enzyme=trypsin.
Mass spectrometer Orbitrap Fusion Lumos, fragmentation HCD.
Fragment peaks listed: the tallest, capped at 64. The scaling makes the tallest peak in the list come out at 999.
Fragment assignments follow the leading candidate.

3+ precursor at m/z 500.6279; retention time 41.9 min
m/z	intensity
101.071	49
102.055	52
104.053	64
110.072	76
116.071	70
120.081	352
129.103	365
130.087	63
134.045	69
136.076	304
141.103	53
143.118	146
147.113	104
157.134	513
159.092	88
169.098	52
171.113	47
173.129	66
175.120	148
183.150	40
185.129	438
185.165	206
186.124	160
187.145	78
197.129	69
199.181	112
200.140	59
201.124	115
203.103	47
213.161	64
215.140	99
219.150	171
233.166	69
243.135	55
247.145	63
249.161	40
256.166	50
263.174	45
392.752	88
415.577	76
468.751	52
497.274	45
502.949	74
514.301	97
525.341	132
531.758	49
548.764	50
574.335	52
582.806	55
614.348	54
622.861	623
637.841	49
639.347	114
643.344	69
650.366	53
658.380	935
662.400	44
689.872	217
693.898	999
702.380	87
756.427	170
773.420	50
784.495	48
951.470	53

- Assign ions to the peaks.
  y(1) +R at 175.120, y(5) at 650.366, y(9)^2 at 574.335, y(10)^2 +P at 622.861, y(10)^3 at 415.577, y(11)^2 +A at 658.380, y(12)^2 +A at 693.898, b(2) +IA at 185.129, b(3) +A at 256.166, y(10)-NH3^2 at 614.348, a(2) at 157.134, int. AP-CO at 141.103, int. AP at 169.098, int. EL-CO at 215.140, int. EL at 243.135, Imm-Q at 101.071, Imm-E at 102.055, Imm-Y at 136.076

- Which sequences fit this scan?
  IAAPIRVELAQYR
Probability: 99%
Other candidates: none in contention